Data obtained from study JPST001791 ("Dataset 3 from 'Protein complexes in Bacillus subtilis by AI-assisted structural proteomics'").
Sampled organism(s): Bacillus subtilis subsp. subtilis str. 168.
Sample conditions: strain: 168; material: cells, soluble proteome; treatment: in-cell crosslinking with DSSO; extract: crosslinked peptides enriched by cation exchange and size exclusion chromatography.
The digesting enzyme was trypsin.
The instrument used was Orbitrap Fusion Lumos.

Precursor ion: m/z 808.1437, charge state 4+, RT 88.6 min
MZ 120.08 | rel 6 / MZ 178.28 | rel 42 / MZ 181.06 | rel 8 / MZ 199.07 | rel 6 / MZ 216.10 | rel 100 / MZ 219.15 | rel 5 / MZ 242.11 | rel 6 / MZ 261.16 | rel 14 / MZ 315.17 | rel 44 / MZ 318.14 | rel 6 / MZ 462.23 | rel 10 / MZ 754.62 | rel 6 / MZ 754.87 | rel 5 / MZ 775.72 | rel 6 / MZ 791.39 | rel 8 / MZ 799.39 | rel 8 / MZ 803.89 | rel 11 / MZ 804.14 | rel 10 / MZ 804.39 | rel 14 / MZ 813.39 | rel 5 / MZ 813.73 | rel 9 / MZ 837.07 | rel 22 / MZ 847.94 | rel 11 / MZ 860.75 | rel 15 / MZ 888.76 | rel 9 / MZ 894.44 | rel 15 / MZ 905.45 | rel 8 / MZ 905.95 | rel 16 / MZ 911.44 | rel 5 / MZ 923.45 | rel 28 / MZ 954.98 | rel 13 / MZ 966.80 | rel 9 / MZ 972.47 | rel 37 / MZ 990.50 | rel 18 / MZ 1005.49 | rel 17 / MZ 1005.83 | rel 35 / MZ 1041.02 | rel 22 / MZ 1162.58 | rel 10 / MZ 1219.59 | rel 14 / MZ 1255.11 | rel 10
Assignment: SQVFSTAADNQTAVDIHVLQGERPMSADNK
Assignment confidence: 90%
PTMs: none | Molecular formula: C135H217N41O49S | Precursor error: -0.4 ppm | Intensity explained: 81% | Cleavages seen: 14 of 29 | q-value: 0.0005 | Protein match: Chaperone protein DnaK (dnaK, P17820) | Species: Bacillus subtilis | Measured neutral mass: 3228.546 Da
Fragment matches: 120.08 imm F, 199.07 b(2)-NH3, 216.10 b(2), 261.16 y(2), 315.17 b(3), 462.23 b(4), 791.39 y(14) 2+, 803.89 precursor-NH3 4+, 804.14 precursor-NH3 4+ isotope, 804.39 precursor-NH3 4+ 2nd isotope, 813.39 y(22) 3+, 813.73 y(22) 3+ isotope, 837.07 y(23) 3+, 847.94 y(15) 2+, 860.75 y(24) 3+, 894.44 y(25) 3+, 905.45 y(16) 2+, 905.95 y(16) 2+ isotope, 923.45 y(26) 3+, 954.98 y(17) 2+, 972.47 y(27) 3+, 990.50 y(18) 2+, 1005.49 y(28) 3+, 1005.83 y(28) 3+ isotope, 1041.02 y(19) 2+, 1219.59 y(22) 2+, 1255.11 y(23) 2+